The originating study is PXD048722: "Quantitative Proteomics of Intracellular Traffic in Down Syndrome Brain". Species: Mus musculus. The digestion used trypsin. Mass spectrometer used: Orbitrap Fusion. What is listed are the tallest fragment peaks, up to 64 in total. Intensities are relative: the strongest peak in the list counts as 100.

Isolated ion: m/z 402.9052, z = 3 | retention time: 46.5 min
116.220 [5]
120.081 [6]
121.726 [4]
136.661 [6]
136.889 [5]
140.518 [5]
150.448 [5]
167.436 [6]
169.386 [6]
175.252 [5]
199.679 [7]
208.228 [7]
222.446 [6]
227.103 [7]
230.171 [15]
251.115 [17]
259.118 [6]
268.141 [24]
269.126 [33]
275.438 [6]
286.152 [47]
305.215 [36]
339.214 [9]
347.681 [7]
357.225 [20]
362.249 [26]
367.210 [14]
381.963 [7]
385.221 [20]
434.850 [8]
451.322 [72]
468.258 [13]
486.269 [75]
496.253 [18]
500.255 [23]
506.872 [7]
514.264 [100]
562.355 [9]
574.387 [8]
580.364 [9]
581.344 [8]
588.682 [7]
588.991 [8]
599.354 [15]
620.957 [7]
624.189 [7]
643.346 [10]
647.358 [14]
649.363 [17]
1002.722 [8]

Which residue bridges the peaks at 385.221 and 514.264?
Gap of 129.043 observed, consistent with residue mass 129.043 for glutamate (E).

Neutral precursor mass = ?
1205.694 Da. Working: subtract the proton mass 1.00728 from the m/z, then multiply by 3.

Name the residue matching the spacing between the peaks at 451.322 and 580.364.
Gap 129.042: glutamate (E), residue mass 129.043.

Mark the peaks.
y1 +K[+304.2071] 451.322
y2 +E 580.364
b2 +ER 286.152
b3 +V 385.221
b4 +E 514.264
y2-18 562.355
b2-18 268.141
b2-17 269.126
b3-18 367.210
b4-18 496.253
a3 357.225
a4 486.269
whole tag 305.215

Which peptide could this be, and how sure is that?
ERVELEK[+304.2071] (99%)

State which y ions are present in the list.
y1 and y2.

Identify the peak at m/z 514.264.
The identity of the m/z 514.264 peak is b4: the first 4 residues (ERVE), charge 1+.